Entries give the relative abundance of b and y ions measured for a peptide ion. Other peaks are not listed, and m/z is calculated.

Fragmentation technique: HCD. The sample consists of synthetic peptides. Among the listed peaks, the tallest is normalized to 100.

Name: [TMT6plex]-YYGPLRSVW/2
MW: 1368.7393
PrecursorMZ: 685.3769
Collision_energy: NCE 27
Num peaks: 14
205.097 23 y1
304.166 6 y2
393.234 48 b1
490.282 59 b6²⁺
533.798 32 b7²⁺
547.299 5 y4
556.297 32 b2
583.332 100 b8²⁺
613.318 31 b3
757.436 15 y6
814.457 35 y7
823.455 18 b5
977.520 59 y8
1165.657 6 b8

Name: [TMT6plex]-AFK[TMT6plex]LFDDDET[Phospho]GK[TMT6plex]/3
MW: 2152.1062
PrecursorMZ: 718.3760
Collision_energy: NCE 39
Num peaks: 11
301.207 37 b1
376.276 54 y1
403.270 34 b3²⁺
433.297 82 y2
448.276 15 b2
459.812 27 b4²⁺
533.347 27 b5²⁺
590.860 100 b6²⁺
648.374 94 b7²⁺
705.887 86 b8²⁺
770.408 22 b9²⁺

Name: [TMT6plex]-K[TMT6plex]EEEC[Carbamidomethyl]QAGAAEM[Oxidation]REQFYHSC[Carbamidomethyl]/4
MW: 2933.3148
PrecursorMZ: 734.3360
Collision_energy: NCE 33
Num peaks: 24
179.048 43 y1
266.081 100 y2
294.218 3 b1²⁺
358.739 9 b2²⁺
403.139 43 y3
423.260 11 b3²⁺
487.782 17 b4²⁺
566.203 9 y4
567.797 11 b5²⁺
631.826 29 b6²⁺
637.258 11 y9²⁺
655.657 3 b13³⁺
667.345 34 b7²⁺
695.855 31 b8²⁺
698.671 9 b14³⁺
731.374 37 b9²⁺
741.358 34 b15³⁺
766.893 23 b10²⁺
790.380 60 b16³⁺
831.414 31 b11²⁺
844.735 63 b17³⁺
890.421 9 b18³⁺
1185.067 6 b16²⁺
1266.599 6 b17²⁺

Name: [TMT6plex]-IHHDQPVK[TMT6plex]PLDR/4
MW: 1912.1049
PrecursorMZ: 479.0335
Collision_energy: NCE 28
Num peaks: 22
175.119 26 y1
240.660 1 b2²⁺
309.190 18 b3²⁺
343.254 13 b1
351.892 4 y7³⁺
366.703 74 b4²⁺
429.274 7 y5²⁺
430.732 59 b5²⁺
471.950 15 b8³⁺
478.607 70 y10³⁺
480.313 70 b2
500.283 10 y4
524.293 3 y11³⁺
527.335 100 y7²⁺
528.793 1 b7²⁺
580.338 16 b11³⁺
591.364 31 y8²⁺
617.372 4 b3
648.877 36 y9²⁺
717.407 1 y10²⁺
732.399 4 b4
860.458 2 b5

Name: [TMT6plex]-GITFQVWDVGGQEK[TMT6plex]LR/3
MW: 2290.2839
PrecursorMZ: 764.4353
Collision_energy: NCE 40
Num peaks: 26
175.119 53 y1
287.192 33 b1
288.203 9 y2
323.234 8 y3²⁺
387.755 4 y4²⁺
400.276 39 b2
480.295 5 y6²⁺
501.323 69 b3
508.806 11 y7²⁺
558.340 66 y8²⁺
615.854 5 y9²⁺
645.461 5 y3
648.392 58 b4
708.893 9 y10²⁺
758.428 11 y11²⁺
774.503 6 y4
776.450 100 b5
875.519 36 b6
959.584 26 y6
1016.605 47 y7
1059.093 5 b15²⁺
1115.673 41 y8
1176.625 27 b8
1230.700 31 y9
1416.780 24 y10
1515.848 9 y11

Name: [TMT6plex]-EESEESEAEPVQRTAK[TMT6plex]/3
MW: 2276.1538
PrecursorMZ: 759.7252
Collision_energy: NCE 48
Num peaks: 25
352.734 4 y4²⁺
359.213 100 b1
376.276 74 y1
416.764 6 y5²⁺
447.313 52 y2
488.255 67 b2
514.824 53 y7²⁺
548.361 50 y3
575.287 38 b3
614.864 7 y9²⁺
704.330 60 b4
704.462 4 y4
722.901 4 y11²⁺
832.520 3 y5
833.373 51 b5
920.405 31 b6
931.589 2 y6
1028.641 19 y7
1049.447 34 b7
1120.484 14 b8
1157.684 2 y8
1228.721 4 y9
1249.527 11 b9
1357.764 1 y10
1444.796 2 y11

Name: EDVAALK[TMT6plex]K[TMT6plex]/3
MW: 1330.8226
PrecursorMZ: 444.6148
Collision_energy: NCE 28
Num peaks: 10
245.077 16 b2
344.145 5 b3
367.270 37 y2²⁺
376.276 13 y1
415.182 1 b4
423.812 64 y3²⁺
459.331 89 y4²⁺
494.850 100 y5²⁺
544.384 23 y6²⁺
601.897 4 y7²⁺

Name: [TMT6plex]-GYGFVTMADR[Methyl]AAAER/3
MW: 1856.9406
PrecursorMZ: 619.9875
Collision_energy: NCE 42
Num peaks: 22
175.119 100 y1
287.192 15 b1
304.162 6 y2
344.198 37 y6²⁺
375.199 7 y3
437.230 2 y8²⁺
446.236 17 y4
450.255 12 b2
502.751 2 y9²⁺
507.276 55 b3
517.273 28 y5
654.345 68 b4
676.343 2 y12²⁺
687.390 2 y6
704.854 2 y13²⁺
742.382 5 b12²⁺
753.413 20 b5
777.900 3 b13²⁺
786.385 3 y14²⁺
842.422 10 b14²⁺
854.461 12 b6
1171.566 4 b9

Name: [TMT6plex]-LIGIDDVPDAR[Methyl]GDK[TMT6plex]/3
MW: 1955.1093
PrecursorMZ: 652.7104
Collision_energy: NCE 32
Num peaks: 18
343.254 7 b1
376.276 4 y1
395.243 100 y5²⁺
456.338 5 b2
501.283 3 y7²⁺
513.360 2 b3
548.324 4 y3
550.817 41 y8²⁺
608.330 7 y9²⁺
626.444 2 b4
665.844 2 y10²⁺
741.471 4 b5
750.896 6 y12²⁺
790.928 3 b13²⁺
807.438 6 y13²⁺
856.498 15 b6
955.566 4 b7
1167.646 12 b9

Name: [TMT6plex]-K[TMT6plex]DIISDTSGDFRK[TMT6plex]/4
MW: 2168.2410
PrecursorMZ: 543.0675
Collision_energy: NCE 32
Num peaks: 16
294.218 1 b1²⁺
340.226 100 y3²⁺
351.731 15 b2²⁺
376.276 3 y1
408.273 4 b3²⁺
464.815 4 b4²⁺
508.331 1 b5²⁺
520.290 9 y7²⁺
565.845 13 b6²⁺
616.369 2 b7²⁺
621.320 3 y9²⁺
659.885 1 b8²⁺
677.862 3 y10²⁺
688.395 1 b9²⁺
734.404 6 y11²⁺
745.909 50 b10²⁺

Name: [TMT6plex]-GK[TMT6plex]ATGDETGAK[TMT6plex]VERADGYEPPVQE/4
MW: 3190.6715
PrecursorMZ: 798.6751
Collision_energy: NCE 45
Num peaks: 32
148.060 30 y1
276.119 43 y2
287.192 11 b1
322.728 9 b2²⁺
358.247 11 b3²⁺
375.187 5 y3
408.771 11 b4²⁺
437.282 2 b5²⁺
472.240 18 y4
494.795 100 b6²⁺
559.316 30 b7²⁺
568.668 18 b11³⁺
569.293 82 y5
601.691 11 b12³⁺
609.840 9 b8²⁺
638.351 14 b9²⁺
644.705 14 b13³⁺
673.869 7 b10²⁺
696.739 5 b14³⁺
715.487 5 b3
720.418 5 b15³⁺
758.760 43 b16³⁺
777.767 18 b17³⁺
832.122 18 b18³⁺
852.498 7 b11²⁺
875.136 25 b19³⁺
907.487 14 b20³⁺
966.554 7 b13²⁺
988.583 27 b6
1080.123 2 b15²⁺
1117.625 5 b7
1137.636 5 b16²⁺

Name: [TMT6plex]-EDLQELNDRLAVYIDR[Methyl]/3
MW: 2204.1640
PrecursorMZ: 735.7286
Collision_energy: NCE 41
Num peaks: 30
189.135 100 y1
304.162 5 y2
359.213 12 b1
417.246 5 y3
474.240 52 b2
510.303 24 y8²⁺
567.817 2 y9²⁺
580.309 11 y4
587.324 22 b3
624.838 2 y10²⁺
671.844 5 b9²⁺
679.377 9 y5
681.380 10 y11²⁺
715.382 22 b4
728.386 3 b10²⁺
745.902 1 y12²⁺
750.414 46 y6
763.904 11 b11²⁺
809.931 2 y13²⁺
813.438 9 b12²⁺
844.425 22 b5
863.499 11 y7
866.473 11 y14²⁺
894.970 6 b13²⁺
923.987 3 y15²⁺
951.512 5 b14²⁺
957.509 6 b6
1009.026 6 b15²⁺
1071.552 1 b7
1186.579 5 b8